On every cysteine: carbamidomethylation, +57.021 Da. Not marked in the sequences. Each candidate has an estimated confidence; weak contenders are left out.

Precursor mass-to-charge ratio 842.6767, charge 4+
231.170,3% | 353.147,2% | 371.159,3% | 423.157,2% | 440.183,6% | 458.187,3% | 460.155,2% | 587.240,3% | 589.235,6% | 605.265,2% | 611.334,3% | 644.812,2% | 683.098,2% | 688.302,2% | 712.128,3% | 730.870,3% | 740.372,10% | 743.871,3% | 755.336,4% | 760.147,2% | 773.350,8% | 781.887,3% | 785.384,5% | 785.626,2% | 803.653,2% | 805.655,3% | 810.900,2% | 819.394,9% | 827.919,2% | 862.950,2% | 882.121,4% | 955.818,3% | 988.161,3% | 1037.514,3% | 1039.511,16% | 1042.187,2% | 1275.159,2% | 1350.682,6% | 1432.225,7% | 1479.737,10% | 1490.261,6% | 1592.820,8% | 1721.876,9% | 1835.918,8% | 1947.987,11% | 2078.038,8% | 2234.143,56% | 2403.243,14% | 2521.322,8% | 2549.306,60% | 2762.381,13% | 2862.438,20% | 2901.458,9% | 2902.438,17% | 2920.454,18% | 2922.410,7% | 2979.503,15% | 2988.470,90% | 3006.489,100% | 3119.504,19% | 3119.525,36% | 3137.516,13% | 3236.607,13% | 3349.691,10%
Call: CVHGGIGRAVTIEEIENIERPAFPDTGSMVL 0.90
Chemical formula: C145H235N41O47S2; Calculated monoisotopic mass: 3366.6700 Da; Matched intensity: 70%; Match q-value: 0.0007; Residues the ladder does not order: C1-I12, I18-E19, A22-F23, P24-T26, G27-S28
What each peak is:
231.170,3% y2 | 353.147,2% ? | 371.159,3% PDTG internal | 423.157,2% ? | 440.183,6% ? | 458.187,3% PDTGS internal | 460.155,2% ? | 587.240,3% ? | 589.235,6% PDTGSM internal | 605.265,2% ? | 611.334,3% b12++ | 644.812,2% ? | 683.098,2% ? | 688.302,2% ? | 712.128,3% ? | 730.870,3% ? | 740.372,10% b14++ | 743.871,3% ? | 755.336,4% ? | 760.147,2% ? | 773.350,8% ? | 781.887,3% ? | 785.384,5% ? | 785.626,2% ? | 803.653,2% ? | 805.655,3% ? | 810.900,2% ? | 819.394,9% y8 | 827.919,2% ? | 862.950,2% ? | 882.121,4% ? | 955.818,3% ? | 988.161,3% ? | 1037.514,3% y10 | 1039.511,16% b19++ | 1042.187,2% ? | 1275.159,2% b23++ | 1350.682,6% b13 | 1432.225,7% ? | 1479.737,10% b14 | 1490.261,6% ? | 1592.820,8% b15 | 1721.876,9% b16 | 1835.918,8% b17 | 1947.987,11% ? | 2078.038,8% b19 | 2234.143,56% b20 | 2403.243,14% ? | 2521.322,8% a23 | 2549.306,60% b23 | 2762.381,13% ? | 2862.438,20% b26 | 2901.458,9% b27-H2O | 2902.438,17% b27-NH3 | 2920.454,18% ? | 2922.410,7% ? | 2979.503,15% ? | 2988.470,90% b28-H2O | 3006.489,100% b28 | 3119.504,19% b29-H2O | 3119.525,36% ? | 3137.516,13% b29 | 3236.607,13% b30 | 3349.691,10% ?

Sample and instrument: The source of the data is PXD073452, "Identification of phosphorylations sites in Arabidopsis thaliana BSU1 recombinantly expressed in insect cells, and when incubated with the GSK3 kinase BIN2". Species of origin: Arabidopsis thaliana. The digest was prepared with chymotrypsin.